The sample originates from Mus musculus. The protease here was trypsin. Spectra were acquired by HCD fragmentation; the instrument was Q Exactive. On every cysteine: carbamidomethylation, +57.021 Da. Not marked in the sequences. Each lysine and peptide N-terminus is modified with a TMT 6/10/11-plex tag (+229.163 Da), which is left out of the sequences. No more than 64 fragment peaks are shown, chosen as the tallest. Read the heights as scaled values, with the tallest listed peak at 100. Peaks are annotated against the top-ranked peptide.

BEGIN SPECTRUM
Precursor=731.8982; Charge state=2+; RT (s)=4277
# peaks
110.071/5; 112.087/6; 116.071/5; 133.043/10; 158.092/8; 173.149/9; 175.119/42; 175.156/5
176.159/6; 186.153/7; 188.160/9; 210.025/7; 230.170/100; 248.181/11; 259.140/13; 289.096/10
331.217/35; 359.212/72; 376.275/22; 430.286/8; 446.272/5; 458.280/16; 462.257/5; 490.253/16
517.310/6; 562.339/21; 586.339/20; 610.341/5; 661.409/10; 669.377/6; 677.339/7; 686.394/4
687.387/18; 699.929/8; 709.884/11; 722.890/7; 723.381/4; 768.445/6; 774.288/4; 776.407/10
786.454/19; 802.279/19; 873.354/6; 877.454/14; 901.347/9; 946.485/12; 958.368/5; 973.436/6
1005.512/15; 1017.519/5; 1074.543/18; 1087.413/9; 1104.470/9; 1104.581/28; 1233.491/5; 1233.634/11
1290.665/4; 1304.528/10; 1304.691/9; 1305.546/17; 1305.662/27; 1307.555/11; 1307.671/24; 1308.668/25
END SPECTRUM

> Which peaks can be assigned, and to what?
112.087: imm(R-NH3)
133.043: imm(C(cam))
158.092: y1-NH3
175.119: y1
230.170: cleaved tag
259.140: y2-NH3
289.096: int CAG
331.217: a1
359.212: b1
430.286: a2
446.272: y4
458.280: b2
517.310: y5
586.339: b3
669.377: b4-H2O
677.339: y6
687.387: b4
722.890: parent-H2O^2+
723.381: parent-NH3^2+
768.445: b5-H2O
776.407: y7
786.454: b5
877.454: y8
946.485: b6
1005.512: y9
1017.519: b7
1074.543: b8
1104.581: y10

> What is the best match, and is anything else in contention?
{"EVQTVCAGLTR": "secure, 99%"}

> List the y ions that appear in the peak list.
y1, y4, y5, y6, y7, y8, y9 and y10.

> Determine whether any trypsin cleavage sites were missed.
It has none.